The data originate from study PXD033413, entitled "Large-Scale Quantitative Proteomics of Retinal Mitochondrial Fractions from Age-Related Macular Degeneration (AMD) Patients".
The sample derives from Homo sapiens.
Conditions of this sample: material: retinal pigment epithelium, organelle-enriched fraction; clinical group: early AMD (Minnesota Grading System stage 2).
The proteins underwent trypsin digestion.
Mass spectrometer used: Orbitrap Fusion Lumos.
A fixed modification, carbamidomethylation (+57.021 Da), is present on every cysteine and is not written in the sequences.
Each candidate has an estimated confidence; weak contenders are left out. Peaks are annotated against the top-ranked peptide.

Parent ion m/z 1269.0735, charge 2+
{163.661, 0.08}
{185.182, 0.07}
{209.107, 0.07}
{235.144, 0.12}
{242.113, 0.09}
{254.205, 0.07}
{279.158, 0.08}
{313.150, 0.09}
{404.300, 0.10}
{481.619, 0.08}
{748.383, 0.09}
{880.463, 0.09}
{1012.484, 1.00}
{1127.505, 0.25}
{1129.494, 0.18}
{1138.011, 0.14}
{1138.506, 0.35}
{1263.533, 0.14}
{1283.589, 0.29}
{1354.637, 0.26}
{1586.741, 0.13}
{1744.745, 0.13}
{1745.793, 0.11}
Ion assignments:
* 1012.48 = y9
* 1127.51 = y10
* 1283.59 = y12
* 1354.64 = y13
* 1586.74 = y15
* 1138.01 = y23^2+
* 1129.49 = y23-17^2+
* 235.14 = a2
* 242.11 = internal PGS
* 313.15 = internal PGSA
* 1138.51 = y23^2+ isotope
Possible sequences: {"YVPGSASMGTTMAGVDPFTGNSAYR": 0.90}
Molecular formula: C109H165N29O37S2; Mass error: -1.5 ppm; Share of listed intensity explained: 72%; Bonds covered: 6 of 24; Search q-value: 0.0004; Source protein: Phospholipase A-2-activating protein (PLAA, Q9Y263); Residues: 500-524; Organism: Homo sapiens; Measured neutral mass: 2536.132 Da